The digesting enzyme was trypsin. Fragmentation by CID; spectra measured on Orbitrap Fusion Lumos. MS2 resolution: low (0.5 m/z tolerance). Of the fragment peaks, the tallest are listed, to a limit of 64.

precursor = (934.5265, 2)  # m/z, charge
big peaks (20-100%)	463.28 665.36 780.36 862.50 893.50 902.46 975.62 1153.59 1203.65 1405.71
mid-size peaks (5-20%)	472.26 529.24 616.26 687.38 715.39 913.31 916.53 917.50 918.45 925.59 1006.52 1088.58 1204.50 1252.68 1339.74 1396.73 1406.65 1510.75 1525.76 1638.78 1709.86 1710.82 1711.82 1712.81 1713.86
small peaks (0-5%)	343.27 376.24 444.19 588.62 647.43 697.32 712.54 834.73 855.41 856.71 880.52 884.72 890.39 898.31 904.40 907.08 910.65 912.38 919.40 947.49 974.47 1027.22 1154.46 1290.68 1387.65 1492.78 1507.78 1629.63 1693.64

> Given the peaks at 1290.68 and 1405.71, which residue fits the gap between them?
gap=115.03; residue=aspartate (D); residue mass=115.03

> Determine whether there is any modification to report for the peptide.
Yes, it is modified: a TMT 6/10/11-plex tag on the N-terminus and a TMT 6/10/11-plex tag on K13.

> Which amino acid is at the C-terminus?
That is lysine (K).

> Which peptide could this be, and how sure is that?
[+229.1629]-LEGSVFLLDSDSK[+229.1629] 99%

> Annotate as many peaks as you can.
m/z 376.24: y1
m/z 463.28: y2
m/z 665.36: y4
m/z 780.36: y5
m/z 893.50: y6
m/z 1006.52: y7
m/z 1153.59: y8
m/z 1252.68: y9
m/z 1339.74: y10
m/z 1396.73: y11
m/z 1525.76: y12
m/z 343.27: b1
m/z 472.26: b2
m/z 529.24: b3
m/z 616.26: b4
m/z 715.39: b5
m/z 862.50: b6
m/z 975.62: b7
m/z 1088.58: b8
m/z 1203.65: b9
m/z 1290.68: b10
m/z 1405.71: b11
m/z 1492.78: b12
m/z 647.43: y4-H2O
m/z 1507.78: y12-H2O
m/z 697.32: b5-H2O
m/z 1387.65: b11-H2O
m/z 444.19: a2
m/z 687.38: a5
m/z 947.49: a7
m/z 925.59: p-H2O++
m/z 1154.46: y8 isotope
m/z 1204.50: b9 isotope
m/z 1406.65: b11 isotope

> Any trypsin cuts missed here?
No, none.

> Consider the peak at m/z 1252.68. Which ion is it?
Peak at m/z 1252.68, assigned y9: the last 9 residues (VFLLDSDSK), charge 1+.